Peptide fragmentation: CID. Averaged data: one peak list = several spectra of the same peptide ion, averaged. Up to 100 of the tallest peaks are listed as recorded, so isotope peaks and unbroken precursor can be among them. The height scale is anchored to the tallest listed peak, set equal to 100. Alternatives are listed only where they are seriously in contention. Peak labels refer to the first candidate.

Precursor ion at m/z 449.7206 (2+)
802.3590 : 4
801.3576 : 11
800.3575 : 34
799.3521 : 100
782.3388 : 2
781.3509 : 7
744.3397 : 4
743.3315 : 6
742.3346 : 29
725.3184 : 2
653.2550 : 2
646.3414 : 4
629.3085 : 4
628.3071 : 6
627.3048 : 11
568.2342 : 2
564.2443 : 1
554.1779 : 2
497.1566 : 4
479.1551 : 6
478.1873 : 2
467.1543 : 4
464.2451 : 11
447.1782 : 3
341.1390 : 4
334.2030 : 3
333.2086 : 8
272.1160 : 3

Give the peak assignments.
* 333.2086 = y3
* 464.2451 = y4
* 627.3048 = y5
* 742.3346 = y6
* 799.3521 = y7
* 272.1160 = b3
* 653.2550 = b6
* 725.3184 = y6-NH3
* 781.3509 = y7-H2O
* 782.3388 = y7-NH3
* 467.1543 = internal GDYM
* 497.1566 = internal DYMS
* 628.3071 = y5 13C
* 629.3085 = y5 13C2
* 743.3315 = y6 13C
* 744.3397 = y6 13C2
* 800.3575 = y7 13C
* 801.3576 = y7 13C2
* 802.3590 = y7 13C3

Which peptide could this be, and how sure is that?
VGDYMSVK
Confidence in the match: 99%

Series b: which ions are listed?
b3 and b6.

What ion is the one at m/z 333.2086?
Ion: y3. m/z: 333.2086. Corresponds to the last 3 residues (SVK), charge 1+.

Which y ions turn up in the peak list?
y3, y4, y5, y6 and y7.